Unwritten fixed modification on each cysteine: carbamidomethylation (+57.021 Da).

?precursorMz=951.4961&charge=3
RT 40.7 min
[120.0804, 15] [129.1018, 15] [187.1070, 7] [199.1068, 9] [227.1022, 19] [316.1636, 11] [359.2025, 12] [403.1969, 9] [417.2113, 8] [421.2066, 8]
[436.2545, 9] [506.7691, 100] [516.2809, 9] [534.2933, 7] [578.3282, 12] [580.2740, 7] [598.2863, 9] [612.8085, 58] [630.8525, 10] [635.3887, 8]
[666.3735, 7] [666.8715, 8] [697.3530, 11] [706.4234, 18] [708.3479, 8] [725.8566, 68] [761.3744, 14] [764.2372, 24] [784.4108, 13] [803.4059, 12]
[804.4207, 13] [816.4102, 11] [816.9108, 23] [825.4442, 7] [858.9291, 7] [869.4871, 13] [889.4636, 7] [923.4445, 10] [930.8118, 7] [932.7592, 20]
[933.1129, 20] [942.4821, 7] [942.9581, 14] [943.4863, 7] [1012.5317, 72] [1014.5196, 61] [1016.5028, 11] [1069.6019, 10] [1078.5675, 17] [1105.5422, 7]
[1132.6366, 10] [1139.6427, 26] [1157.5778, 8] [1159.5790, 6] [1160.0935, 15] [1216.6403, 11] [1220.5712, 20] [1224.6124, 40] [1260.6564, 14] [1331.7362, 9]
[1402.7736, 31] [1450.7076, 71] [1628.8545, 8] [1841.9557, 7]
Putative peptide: VSFSLYKPPIQAAPEPDPGNWAKSPR
Probability: 0.90
Alternative assignments: n/a
Precursor neutral mass: 2851.466 Da; Order not shown by the fragments: V1-S2, F3-S4, P8-I10, P14-E15, P16-D17, P18-K23, S24-R26
Peak assignments: y9^2+ 506.7691, y9 1012.5317, y13 1450.7076, y13^2+ 725.8566, y19^2+ 1014.5196, y11^2+ 612.8085, y11 1224.6124, b13 1402.7736, internal PE 227.1022, y20^2+ 1078.5675, y21^2+ 1160.0935, immonium F 120.0804, y14^2+ 761.3744, internal PPIQAA 578.3282, y3 359.2025, b6 697.3530, y22^2+ 1216.6403, b3-H2O 316.1636, b10 1132.6366, b11^2+ 630.8525, b12 1331.7362, b5-H2O 516.2809, internal PPIQ 436.2545, internal PE-CO 199.1068, b4-H2O 403.1969, b15 1628.8545, b12^2+ 13C 666.8715, b4 421.2066, y24^3+ 889.4636, b5 534.2933, b12^2+ 666.3735, b7 825.4442, b2 187.1070

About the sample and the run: Experimental condition: run type: standard. Fragmentation mode: HCD. Source: synthetic peptides.